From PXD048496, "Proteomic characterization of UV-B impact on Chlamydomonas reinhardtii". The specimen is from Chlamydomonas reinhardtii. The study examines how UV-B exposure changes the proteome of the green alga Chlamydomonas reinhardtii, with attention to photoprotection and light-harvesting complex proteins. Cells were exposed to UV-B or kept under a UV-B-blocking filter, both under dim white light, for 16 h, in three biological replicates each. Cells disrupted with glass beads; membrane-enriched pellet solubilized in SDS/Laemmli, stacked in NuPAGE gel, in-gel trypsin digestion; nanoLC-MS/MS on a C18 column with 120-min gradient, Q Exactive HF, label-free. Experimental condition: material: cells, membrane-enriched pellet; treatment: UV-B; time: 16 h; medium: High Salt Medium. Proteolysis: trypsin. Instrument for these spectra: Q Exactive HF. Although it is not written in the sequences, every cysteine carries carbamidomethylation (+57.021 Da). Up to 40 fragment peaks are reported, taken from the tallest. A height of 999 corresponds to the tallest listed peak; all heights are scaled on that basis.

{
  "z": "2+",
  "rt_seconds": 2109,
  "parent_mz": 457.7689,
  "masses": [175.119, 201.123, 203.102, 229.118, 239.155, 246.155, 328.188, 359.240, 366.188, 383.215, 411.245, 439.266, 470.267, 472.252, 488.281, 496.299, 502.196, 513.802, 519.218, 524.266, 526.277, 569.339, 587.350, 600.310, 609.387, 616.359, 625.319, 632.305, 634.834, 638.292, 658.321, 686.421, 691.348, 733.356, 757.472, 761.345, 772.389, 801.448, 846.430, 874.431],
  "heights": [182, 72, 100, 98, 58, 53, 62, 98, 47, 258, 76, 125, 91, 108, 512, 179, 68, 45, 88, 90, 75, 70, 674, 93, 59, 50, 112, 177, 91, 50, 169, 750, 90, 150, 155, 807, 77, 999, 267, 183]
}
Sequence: LDVVEALR - 0.99
Molecular formula: C40H71N11O13
Monoisotopic mass: 913.5233 Da
Matched intensity: 48%
Bonds covered: 6 of 7
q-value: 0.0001
From protein: cysteine--tRNA ligase (CHLRE_01g069472v5, A0A2K3E8I8)
Location: 394-401
Organism: Chlamydomonas reinhardtii
Measured neutral mass: 913.523 Da
What each peak is:
175.119: y1
201.123: a2
229.118: b2
328.188: b3
359.240: y3
470.267: y4-H2O
488.281: y4
569.339: y5-H2O
587.350: y5
686.421: y6
801.448: y7